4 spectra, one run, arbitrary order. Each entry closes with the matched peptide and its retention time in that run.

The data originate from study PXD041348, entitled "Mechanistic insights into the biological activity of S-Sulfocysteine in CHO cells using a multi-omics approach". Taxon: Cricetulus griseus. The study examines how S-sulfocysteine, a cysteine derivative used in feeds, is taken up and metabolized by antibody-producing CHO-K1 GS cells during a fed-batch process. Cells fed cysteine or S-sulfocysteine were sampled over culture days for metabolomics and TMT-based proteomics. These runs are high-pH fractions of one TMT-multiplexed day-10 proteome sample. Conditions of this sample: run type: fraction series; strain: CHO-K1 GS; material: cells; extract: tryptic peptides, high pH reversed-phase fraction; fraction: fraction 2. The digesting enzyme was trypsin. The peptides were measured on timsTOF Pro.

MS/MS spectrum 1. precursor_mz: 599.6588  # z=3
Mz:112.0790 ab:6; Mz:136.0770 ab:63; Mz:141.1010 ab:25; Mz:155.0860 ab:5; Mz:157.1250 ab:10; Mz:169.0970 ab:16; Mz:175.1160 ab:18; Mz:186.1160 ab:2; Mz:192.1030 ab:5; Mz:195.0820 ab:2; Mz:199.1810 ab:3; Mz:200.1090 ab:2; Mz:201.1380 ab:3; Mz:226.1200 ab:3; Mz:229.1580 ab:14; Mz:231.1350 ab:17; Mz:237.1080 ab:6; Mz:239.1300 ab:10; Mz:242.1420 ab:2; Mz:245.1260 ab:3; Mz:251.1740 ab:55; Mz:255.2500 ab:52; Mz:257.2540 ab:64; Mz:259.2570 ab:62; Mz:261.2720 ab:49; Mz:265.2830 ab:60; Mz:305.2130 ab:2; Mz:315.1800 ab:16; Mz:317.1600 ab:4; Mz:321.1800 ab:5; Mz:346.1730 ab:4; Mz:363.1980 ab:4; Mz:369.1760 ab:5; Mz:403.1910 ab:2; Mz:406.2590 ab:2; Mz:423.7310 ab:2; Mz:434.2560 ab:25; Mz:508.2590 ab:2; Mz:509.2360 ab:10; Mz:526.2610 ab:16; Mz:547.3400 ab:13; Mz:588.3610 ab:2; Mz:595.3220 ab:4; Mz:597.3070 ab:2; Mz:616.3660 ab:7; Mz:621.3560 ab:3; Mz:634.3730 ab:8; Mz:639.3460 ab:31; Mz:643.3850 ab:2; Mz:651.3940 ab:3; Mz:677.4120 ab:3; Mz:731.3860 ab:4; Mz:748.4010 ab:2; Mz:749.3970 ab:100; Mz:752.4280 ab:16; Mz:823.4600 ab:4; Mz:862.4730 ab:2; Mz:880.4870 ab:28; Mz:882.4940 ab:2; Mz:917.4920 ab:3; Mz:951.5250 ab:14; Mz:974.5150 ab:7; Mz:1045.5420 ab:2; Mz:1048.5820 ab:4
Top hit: [TMTpro]-ELSDPAGAIIYTSR - 99%
Explained peaks:
175.12  y1 +R
363.20  y3 +TS
526.26  y4 +Y
639.35  y5 +I
752.43  y6 +I
823.46  y7 +A
880.49  y8 +G
951.53  y9 +A
1048.58  y10 +P
434.26  b1 +[TMTpro]-E
547.34  b2 +L
634.37  b3 +S
749.40  b4 +D
917.49  b6 +PA
974.52  b7 +G
1045.54  b8 +A
245.13  y2-NH3
346.17  y3-NH3
509.24  y4-NH3
862.47  y8-H2O
616.37  b3-H2O
731.39  b4-H2O
406.26  a1
141.10  internal-PA-CO
169.10  internal-PA
226.12  internal-PAG
136.08  imm Y
305.21  tag ion
tR = 112.2 min

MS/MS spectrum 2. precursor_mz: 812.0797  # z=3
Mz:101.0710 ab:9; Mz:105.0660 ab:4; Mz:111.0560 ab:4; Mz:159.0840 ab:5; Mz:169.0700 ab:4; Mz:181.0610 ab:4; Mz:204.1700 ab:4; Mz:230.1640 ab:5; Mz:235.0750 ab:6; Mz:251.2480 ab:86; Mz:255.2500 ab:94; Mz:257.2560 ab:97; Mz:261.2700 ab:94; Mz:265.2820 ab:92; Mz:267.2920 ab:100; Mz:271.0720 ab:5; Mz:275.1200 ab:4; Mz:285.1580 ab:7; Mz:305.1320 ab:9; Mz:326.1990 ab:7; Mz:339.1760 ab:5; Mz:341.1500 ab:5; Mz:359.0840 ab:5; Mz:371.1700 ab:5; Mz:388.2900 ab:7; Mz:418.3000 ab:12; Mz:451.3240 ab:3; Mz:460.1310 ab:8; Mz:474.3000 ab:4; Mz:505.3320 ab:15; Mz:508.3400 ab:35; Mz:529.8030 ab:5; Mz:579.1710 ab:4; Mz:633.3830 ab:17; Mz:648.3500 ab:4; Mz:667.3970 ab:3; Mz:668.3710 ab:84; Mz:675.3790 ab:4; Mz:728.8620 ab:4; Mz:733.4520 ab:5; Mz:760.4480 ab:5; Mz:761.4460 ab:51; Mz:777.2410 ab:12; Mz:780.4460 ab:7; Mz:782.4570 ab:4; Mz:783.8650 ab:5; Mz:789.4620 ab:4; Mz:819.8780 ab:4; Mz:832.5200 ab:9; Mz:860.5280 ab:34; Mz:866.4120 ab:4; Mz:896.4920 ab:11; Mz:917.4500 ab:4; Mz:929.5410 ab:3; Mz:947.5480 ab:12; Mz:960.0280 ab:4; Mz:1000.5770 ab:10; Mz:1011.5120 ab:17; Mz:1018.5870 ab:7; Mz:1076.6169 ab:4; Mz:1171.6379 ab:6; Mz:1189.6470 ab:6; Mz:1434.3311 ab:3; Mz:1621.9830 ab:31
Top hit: [TMTpro]-ISQQVSAGNSM[Oxidation]DDIC[Carbamidomethyl]GK[TMTpro] - 99%
Explained peaks:
451.32  y1 +K[TMTpro]
508.34  y2 +G
668.37  y3 +C[Carbamidomethyl]
896.49  y5 +DI
1011.51  y6 +D
418.30  b1 +[TMTpro]-I
505.33  b2 +S
633.38  b3 +Q
761.45  b4 +Q
860.53  b5 +V
947.55  b6 +S
1018.59  b7 +A
1189.65  b9 +GN
929.54  b6-H2O
1000.58  b7-H2O
1171.64  b9-H2O
733.45  a4
832.52  a5
101.07  imm Q
tR = 85.6 min

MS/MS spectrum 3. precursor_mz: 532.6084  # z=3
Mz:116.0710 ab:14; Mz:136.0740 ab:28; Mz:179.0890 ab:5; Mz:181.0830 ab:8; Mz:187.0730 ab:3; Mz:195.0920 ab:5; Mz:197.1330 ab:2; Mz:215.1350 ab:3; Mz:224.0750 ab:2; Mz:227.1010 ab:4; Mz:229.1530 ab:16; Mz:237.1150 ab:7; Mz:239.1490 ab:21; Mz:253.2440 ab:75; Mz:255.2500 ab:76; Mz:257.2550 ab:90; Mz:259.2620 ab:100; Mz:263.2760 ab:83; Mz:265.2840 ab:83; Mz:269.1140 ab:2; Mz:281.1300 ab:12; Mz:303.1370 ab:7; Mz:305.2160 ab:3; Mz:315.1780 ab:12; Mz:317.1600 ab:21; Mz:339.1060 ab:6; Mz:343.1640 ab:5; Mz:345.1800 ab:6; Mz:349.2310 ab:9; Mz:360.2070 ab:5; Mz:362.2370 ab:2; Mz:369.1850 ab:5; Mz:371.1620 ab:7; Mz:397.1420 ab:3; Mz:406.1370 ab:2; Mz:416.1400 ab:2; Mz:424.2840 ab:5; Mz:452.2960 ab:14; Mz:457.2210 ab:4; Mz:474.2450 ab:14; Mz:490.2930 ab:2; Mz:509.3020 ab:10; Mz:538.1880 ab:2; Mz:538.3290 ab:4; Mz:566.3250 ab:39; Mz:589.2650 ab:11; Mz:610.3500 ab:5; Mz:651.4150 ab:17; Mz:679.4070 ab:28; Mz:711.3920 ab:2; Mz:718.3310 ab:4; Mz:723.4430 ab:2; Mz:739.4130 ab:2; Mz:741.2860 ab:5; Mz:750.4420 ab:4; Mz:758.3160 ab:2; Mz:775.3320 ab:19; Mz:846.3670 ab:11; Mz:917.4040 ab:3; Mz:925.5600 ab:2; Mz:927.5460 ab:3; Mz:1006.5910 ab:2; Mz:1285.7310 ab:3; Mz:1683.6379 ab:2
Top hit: [TMTpro]-FGGLAAGEDNGQR - 99%
Explained peaks:
474.25  y4
589.27  y5 +D
775.33  y7 +GE
846.37  y8 +A
917.40  y9 +A
509.30  b2 +[TMTpro]-FG
566.33  b3 +G
679.41  b4 +L
750.44  b5 +A
457.22  y4-NH3
424.28  a1
538.33  a3
651.42  a4
305.22  tag ion
tR = 79.4 min

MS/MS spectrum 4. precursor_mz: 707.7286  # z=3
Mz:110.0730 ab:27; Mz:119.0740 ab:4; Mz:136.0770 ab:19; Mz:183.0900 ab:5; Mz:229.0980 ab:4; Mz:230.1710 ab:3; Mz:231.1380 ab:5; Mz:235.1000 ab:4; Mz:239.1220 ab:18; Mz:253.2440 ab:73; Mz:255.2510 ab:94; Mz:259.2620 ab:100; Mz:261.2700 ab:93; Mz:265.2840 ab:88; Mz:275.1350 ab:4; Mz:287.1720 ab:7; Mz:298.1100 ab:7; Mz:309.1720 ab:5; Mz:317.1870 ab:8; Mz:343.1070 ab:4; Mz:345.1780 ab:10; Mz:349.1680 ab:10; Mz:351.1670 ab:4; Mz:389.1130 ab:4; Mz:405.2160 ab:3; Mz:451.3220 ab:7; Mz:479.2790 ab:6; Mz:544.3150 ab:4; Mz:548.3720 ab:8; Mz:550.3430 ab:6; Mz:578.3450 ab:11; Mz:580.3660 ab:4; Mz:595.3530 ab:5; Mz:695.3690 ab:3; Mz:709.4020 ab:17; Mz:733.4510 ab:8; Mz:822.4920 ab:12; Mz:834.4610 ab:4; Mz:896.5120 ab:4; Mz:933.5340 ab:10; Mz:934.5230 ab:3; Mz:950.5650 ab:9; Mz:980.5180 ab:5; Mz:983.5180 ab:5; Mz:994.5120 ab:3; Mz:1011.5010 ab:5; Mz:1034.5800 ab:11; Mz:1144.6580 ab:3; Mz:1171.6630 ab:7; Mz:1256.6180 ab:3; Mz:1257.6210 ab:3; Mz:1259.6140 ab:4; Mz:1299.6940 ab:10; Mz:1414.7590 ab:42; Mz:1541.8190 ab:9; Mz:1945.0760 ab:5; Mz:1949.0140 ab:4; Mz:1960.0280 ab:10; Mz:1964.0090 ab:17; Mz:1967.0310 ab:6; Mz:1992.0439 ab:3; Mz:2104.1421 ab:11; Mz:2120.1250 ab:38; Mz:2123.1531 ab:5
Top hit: [TMTpro]-SSVQQVTHQLEEK[TMTpro] - 99%
Explained peaks:
451.32  y1 +K[TMTpro]
580.37  y2 +E
709.40  y3 +E
822.49  y4 +L
950.57  y5 +Q
544.32  y6^2 +H
479.28  b2 +[TMTpro]-SS
578.35  b3 +V
834.46  b5 +QQ
933.53  b6 +V
1034.58  b7 +T
1299.69  b9 +HQ
1541.82  b11 +LE
550.34  a3
110.07  imm H
tR = 91.1 min